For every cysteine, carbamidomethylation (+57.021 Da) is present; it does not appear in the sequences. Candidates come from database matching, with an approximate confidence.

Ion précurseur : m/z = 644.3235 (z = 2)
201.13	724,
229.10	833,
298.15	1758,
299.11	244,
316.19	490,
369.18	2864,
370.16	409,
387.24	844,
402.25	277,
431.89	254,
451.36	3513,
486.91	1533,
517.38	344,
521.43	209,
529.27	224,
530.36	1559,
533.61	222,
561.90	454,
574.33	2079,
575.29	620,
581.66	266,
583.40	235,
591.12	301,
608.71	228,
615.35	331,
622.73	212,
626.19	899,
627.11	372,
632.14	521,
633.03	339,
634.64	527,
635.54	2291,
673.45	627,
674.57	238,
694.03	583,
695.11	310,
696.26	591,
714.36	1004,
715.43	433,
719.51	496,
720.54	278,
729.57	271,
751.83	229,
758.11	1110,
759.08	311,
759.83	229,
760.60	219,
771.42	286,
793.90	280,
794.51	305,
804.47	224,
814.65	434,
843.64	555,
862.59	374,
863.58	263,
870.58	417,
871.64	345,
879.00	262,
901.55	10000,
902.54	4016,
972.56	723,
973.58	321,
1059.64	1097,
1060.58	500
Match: DLSAPMVGDAGVR, secure
Mass error: +2.8 ppm | Intensity explained: 75% | Order not shown by the fragments: D1-L2, A10-R13
Assignments:
m/z 901.55: y9
m/z 902.54: y9 isotope
m/z 451.36: y9(2+)
m/z 369.18: b4-H2O
m/z 635.54: precursor-H2O(2+)
m/z 574.33: y6
m/z 298.15: b3-H2O
m/z 530.36: y11(2+)
m/z 486.91: y10(2+)
m/z 1059.64: y11
m/z 714.36: b7
m/z 387.24: b4
m/z 229.10: b2
m/z 201.13: a2
m/z 972.56: y10
m/z 673.45: y7
m/z 575.29: y6 isotope
m/z 1060.58: y11 isotope
m/z 316.19: b3
m/z 715.43: b7 isotope
m/z 370.16: b4-H2O isotope
m/z 517.38: y5
m/z 615.35: b6
m/z 973.58: y10 isotope
m/z 771.42: b8
m/z 402.25: y4
m/z 674.57: y7 isotope
m/z 804.47: y8

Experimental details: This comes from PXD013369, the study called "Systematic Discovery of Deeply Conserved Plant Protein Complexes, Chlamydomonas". Taxon: Chlamydomonas reinhardtii. Conditions of this sample: run type: fraction series; strain: UTEX 2337 (cell wall-less); material: whole cells; extract: nuclear extract (CelLytic PN kit); method: size exclusion fractionation (BioSep-SEC-s4000), Orbitrap Fusion; fraction: 27. Digestion protease: trypsin. Fragment masses are of low resolution, good to about 0.5 m/z.